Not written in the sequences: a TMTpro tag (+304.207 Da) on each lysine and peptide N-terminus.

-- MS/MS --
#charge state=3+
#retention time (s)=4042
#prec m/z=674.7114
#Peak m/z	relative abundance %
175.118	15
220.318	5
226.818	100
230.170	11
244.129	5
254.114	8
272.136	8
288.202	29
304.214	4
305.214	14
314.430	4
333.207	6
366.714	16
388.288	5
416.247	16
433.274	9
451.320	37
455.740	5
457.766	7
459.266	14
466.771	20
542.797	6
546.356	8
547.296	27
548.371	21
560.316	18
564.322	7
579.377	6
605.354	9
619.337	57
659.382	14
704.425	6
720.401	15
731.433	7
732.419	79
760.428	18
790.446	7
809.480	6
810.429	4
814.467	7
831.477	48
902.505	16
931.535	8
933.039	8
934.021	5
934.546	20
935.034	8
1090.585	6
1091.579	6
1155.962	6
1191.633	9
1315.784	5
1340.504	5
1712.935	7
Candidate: Q(deam)GGALVTSTAATVTGINR
Confidence: 0.50
Competing matches: another sequence or form (confidence 0.50)
Measured neutral mass: 2021.112 Da
Fragment assignments: 175.118 -> y1, 244.129 -> TAA internal, 272.136 -> y2-NH3, 305.214 -> cleaved tag, 459.266 -> y4, 560.316 -> y5, 619.337 -> b4, 659.382 -> y6, 704.425 -> a5, 732.419 -> b5, 760.428 -> y7, 814.467 -> b6-NH3, 831.477 -> b6, 902.505 -> y9, 1090.585 -> y11, 1091.579 -> y11 13C

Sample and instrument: The proteins were cleaved with trypsin. Instrument of acquisition: Orbitrap Fusion Lumos.